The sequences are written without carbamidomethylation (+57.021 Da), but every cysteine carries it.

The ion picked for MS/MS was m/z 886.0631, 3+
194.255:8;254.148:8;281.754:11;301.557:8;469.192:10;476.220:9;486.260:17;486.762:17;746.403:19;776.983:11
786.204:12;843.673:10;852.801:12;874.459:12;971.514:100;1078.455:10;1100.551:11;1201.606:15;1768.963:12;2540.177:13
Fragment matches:
y8: 746.403
y10 +GA: 874.459
y11 +P: 971.514
y11++: 486.260
y12 +E: 1100.551
y13 +T: 1201.606
y11++ isotope: 486.762
Suggested sequence: MAEEPLMCAYCVTEPGAGSDVAGLK
Probability correct: 0.60
Alternatives: none
Observed mass: 2655.167 Da

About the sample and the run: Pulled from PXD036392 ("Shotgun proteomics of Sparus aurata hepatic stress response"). The sample was sourced from Sparus aurata. Conditions of this sample: material: liver; trial: net handling; time: 45 days. Proteolysis: trypsin. Recorded on Q Exactive.